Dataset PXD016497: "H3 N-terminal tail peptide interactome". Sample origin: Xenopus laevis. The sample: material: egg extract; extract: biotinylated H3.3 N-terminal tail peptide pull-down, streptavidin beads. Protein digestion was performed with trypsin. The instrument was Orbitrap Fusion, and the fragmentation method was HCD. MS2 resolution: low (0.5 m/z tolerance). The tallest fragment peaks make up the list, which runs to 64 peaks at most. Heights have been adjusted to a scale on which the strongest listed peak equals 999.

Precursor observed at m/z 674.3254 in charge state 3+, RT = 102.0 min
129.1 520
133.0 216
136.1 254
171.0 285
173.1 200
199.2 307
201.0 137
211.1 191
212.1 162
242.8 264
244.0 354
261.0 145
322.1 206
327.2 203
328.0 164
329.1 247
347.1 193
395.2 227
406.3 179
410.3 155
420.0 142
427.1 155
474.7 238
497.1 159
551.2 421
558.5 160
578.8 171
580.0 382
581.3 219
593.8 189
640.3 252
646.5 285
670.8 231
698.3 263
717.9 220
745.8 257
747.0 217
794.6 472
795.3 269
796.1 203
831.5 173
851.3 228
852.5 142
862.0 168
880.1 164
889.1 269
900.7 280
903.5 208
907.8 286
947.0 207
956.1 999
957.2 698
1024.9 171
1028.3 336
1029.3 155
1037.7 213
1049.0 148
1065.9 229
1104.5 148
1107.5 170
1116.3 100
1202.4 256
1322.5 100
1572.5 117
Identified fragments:
322.1 → y2
551.2 → y4
698.3 → y5
1028.3 → y9
558.5 → y10^2+
1202.4 → y11
947.0 → y17^2+
129.1 → b2
244.0 → b3
497.1 → b10^2+
136.1 → imm Y
1029.3 → y9 iso1
Putative peptide: GADYSVLLSSAGDSFTQFR (confident, 99%)
Modifications: none; Molecular formula: C89H133N23O31; Mass error: +0.3 ppm; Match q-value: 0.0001; From protein: Apoptosis, caspase activation inhibitor L homeolog (aven.L, A1L2J7); Taxon: Xenopus laevis; Precursor neutral mass: 2019.954 Da